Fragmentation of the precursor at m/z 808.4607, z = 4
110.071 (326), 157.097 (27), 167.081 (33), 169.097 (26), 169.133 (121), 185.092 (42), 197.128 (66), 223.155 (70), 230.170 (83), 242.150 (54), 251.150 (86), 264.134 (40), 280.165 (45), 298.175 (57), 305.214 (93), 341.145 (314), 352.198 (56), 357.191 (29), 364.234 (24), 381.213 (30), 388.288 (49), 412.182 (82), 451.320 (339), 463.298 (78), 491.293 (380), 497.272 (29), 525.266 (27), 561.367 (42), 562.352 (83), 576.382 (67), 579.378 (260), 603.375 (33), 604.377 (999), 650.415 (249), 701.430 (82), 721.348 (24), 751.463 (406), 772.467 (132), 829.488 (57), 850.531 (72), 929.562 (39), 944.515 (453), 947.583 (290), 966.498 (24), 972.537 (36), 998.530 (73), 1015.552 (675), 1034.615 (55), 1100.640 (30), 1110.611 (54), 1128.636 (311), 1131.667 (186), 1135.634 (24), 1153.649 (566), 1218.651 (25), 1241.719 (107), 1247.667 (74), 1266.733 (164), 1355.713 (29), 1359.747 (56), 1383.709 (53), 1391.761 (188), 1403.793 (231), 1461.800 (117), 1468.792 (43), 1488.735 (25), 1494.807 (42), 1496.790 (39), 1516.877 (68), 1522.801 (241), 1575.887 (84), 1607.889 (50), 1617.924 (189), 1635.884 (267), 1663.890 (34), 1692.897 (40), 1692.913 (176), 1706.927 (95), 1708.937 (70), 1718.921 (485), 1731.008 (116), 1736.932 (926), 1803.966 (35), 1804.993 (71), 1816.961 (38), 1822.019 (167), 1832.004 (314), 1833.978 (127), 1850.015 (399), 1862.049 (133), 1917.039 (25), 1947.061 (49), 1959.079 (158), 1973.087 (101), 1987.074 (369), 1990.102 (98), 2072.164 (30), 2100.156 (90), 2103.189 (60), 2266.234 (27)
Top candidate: no reliable match
Neutral mass: 3229.814 Da

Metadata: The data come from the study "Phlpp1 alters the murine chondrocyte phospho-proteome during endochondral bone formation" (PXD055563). The biological material was derived from Mus musculus. Sample details: material: chondrocytes; extract: total protein (unenriched); fraction: 10. Enzyme: trypsin. Measured on Orbitrap Fusion Lumos.